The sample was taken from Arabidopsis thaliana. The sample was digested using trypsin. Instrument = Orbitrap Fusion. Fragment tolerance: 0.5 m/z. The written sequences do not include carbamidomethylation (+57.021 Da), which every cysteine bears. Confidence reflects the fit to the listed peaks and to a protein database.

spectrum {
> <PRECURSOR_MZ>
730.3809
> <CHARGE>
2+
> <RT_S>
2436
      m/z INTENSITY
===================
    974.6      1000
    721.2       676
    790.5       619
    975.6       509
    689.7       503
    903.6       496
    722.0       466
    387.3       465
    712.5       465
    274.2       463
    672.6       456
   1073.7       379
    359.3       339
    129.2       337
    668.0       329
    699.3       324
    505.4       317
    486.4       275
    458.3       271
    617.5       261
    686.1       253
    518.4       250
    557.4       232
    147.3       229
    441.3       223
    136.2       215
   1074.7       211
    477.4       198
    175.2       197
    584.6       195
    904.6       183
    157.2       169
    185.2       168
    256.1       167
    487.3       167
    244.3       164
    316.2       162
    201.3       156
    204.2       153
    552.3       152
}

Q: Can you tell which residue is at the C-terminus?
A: Lysine, i.e. K.

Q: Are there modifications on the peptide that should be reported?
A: None to report.

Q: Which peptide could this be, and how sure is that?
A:
* ASDLVALSGGHTFGK: very strong, 99%

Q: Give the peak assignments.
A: 129.2 [y1-H2O+], 147.3 [y1+], 204.2 [y2+], 256.1 [b3-H2O+], 274.2 [b3+], 359.3 [a4+], 387.3 [b4+], 458.3 [a5+], 486.4 [b5+], 557.4 [b6+], 686.1 [y14-H2O++], 721.2 [precursor-H2O++], 790.5 [y8+], 903.6 [y9+], 904.6 [y9+ iso1], 974.6 [y10+], 975.6 [y10+ iso1], 1073.7 [y11+], 1074.7 [y11+ iso1]

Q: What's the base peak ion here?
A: m/z 974.6 is identified as y10+, representing the last 10 residues (ALSGGHTFGK), charge 1+.

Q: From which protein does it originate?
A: Peroxidase 37 (PER37, Q9LDN9), residues 182 to 196 (not unique: other genes encoding it, 3).